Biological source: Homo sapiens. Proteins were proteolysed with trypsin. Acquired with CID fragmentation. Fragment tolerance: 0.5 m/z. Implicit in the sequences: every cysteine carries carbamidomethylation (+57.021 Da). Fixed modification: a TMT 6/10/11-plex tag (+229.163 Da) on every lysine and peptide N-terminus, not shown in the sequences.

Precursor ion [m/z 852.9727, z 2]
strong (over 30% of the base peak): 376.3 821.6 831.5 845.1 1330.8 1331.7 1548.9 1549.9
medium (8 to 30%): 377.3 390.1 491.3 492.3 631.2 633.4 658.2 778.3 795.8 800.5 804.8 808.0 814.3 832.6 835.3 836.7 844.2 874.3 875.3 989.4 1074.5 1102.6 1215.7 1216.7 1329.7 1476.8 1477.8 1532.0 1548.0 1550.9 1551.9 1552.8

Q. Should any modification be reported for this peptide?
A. No modification to report.

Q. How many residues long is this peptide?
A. The peptide is 10 residues long.

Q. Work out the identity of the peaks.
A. 376.3 -> y(1) +K, 491.3 -> y(2) +D, 831.5 -> y(5) +NLI, 1074.5 -> y(7) +NE, 390.1 -> b(1) +C, 631.2 -> b(3) +LQ, 874.3 -> b(5) +NE, 1329.7 -> b(9), 844.2 -> precursor-H2O(2+), 377.3 -> y(1) iso1, 832.6 -> y(5) iso1

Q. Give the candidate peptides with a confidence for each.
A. CLQNENLIDK [near certain]

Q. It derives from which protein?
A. Protein transport protein Sec16A (SEC16A, O15027), residues 1522 to 1531.

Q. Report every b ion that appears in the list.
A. b1, b3, b5 and b9.

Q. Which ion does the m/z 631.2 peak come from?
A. The peak at m/z 631.2 is b(3): the first 3 residues (CLQ), charge 1+.

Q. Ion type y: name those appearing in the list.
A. y1, y2, y5 and y7.